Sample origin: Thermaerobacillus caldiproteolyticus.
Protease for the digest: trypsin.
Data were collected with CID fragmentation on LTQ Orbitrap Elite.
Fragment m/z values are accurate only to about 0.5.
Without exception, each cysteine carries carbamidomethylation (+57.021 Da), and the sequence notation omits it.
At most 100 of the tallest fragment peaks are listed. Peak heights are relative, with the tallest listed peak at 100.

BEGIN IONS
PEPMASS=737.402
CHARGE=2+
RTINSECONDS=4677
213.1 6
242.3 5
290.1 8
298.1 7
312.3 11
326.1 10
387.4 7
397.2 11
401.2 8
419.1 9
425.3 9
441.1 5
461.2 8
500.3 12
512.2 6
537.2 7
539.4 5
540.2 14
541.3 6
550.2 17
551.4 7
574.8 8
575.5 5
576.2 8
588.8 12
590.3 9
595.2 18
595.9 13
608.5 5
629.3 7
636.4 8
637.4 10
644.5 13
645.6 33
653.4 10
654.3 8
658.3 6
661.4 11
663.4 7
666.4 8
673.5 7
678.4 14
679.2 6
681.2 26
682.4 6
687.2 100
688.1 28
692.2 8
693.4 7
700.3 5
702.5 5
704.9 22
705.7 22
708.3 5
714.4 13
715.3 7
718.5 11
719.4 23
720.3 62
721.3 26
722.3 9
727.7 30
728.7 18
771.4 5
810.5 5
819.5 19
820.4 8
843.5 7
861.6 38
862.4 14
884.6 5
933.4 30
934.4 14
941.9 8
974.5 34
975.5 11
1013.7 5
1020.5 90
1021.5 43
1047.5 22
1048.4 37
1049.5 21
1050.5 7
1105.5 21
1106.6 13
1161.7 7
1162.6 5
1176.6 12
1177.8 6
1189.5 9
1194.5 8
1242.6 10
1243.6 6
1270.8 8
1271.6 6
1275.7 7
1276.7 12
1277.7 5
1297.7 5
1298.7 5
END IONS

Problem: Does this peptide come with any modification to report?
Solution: Modifications to report: none.

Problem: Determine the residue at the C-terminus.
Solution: Residue: lysine (K).

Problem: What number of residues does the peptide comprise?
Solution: Its length is 14 residues.

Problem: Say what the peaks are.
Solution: y4 (461.2) | y5 (590.3) | y6 (661.4) | y8 (861.6) | y9 (974.5) | y10 (1105.5) | y11 (1176.6) | y11^2+ (588.8) | y12^2+ (645.6) | y13^2+ (681.2) | b3 (298.1) | b5 (500.3) | b9 (884.6) | b10 (1013.7) | b12 (1270.8) | y8-18 (843.5) | y7-18 or a7 (714.4) | y8 isotope (862.4) | y9 isotope (975.5) | y10 isotope (1106.6)

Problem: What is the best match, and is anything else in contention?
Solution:
  IALAMIEAAEKEGK	secure

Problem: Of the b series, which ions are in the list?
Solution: b3, b5, b9, b10 and b12.

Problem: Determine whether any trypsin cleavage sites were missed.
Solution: Yes, 1; the enzyme did not cut after K11.

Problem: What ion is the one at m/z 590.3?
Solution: The peak at m/z 590.3 belongs to y5, i.e. the last 5 residues (EKEGK), charge 1+.

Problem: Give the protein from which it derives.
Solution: Cysteine synthase (HNR31_003544, A0A7W0BZF2), residues 48 to 61.